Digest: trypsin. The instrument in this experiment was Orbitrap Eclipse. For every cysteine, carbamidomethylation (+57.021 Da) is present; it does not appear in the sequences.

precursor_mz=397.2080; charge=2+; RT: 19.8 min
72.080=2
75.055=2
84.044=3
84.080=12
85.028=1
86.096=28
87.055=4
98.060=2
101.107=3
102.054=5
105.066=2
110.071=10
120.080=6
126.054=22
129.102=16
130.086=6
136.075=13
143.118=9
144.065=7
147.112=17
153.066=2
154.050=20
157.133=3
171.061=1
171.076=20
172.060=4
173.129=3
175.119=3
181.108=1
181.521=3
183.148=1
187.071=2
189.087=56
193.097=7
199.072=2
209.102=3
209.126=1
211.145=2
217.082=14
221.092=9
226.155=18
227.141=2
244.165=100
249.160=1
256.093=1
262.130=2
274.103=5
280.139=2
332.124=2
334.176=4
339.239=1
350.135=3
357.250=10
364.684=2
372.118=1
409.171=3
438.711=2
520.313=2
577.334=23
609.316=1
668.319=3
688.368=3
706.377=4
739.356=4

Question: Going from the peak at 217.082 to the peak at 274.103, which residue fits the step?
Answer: The spacing comes out at 57.021. That corresponds to glycine (G), residue mass 57.021.

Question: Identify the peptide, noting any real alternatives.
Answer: SEGYLPK 99%

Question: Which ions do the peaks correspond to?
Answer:
| m/z | ion |
|---|---|
| 244.165 | y2 |
| 189.087 | a2 |
| 86.096 | imm(L/I) |
| 577.334 | y5 |
| 226.155 | y2-H2O |
| 147.112 | y1 |
| 129.102 | y1-H2O |
| 217.082 | b2 |
| 136.075 | imm(Y) |
| 84.080 | imm(K-NH3) |
| 357.250 | y3 |
| 221.092 | GY internal |
| 193.097 | GY-CO internal |
| 130.086 | y1-NH3 |
| 102.054 | imm(E) |
| 274.103 | b3 |
| 334.176 | GYL internal |
| 706.377 | y6 |
| 101.107 | imm(K) |
| 350.135 | EGY internal |
| 84.044 | imm(E-H2O) |
| 688.368 | y6-H2O |
| 199.072 | b2-H2O |
| 211.145 | LP internal |
| 187.071 | EG internal |
| 520.313 | y4 |
| 227.141 | y2-NH3 |
| 332.124 | EGY-H2O internal |
| 256.093 | b3-H2O |
| 339.239 | y3-H2O |
| 183.148 | LP-CO internal |

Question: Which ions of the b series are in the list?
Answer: b2 and b3.